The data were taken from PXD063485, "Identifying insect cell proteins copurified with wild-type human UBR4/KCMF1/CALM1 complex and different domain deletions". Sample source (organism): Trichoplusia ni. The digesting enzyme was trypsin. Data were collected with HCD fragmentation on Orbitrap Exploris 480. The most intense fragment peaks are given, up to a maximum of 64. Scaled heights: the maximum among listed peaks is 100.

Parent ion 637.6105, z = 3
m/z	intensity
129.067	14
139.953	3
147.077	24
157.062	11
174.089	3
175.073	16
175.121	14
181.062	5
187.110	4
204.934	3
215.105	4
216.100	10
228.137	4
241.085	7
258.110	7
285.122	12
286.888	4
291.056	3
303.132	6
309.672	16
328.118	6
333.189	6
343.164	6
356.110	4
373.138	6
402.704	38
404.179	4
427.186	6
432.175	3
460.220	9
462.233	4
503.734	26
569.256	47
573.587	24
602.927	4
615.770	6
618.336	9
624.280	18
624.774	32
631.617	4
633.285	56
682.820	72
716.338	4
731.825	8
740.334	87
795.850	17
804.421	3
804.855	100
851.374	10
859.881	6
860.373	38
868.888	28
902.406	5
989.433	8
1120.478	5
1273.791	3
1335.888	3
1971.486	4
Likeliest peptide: SSQEDVQMSDADRESAR
Confidence: almost certain
Runners-up: none
Mods: none; Formula: C72H119N25O34S; Intensity explained: 87%; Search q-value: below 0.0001; Measured neutral mass: 1909.810 Da
Identified fragments:
804.855 y14++
740.334 y13++
682.820 y12++
633.285 y11++
569.256 y10++
402.704 y7++
860.373 y15-NH3++
624.774 y11-NH3++
868.888 y15++
503.734 y9++
147.077 a2+
624.280 y11-H2O++
795.850 y14-H2O++
175.073 b2+
309.672 y5++
175.121 y1+
285.122 b3-H2O+
157.062 b2-H2O+
216.100 internal SQ
618.336 y5+
460.220 y8++
731.825 y13-NH3++
989.433 y9-NH3+
258.110 internal QE
859.881 y15-H2O++
373.138 internal QED
333.189 y3+
303.132 b3+
343.164 internal DVQ
1120.478 y10-NH3+
902.406 y8-NH3+
187.110 internal DV-CO
716.338 y6-NH3+
462.233 y4+
215.105 internal DV
631.617 prec-H2O+++
228.137 internal VQ
404.179 a4+
432.175 b4+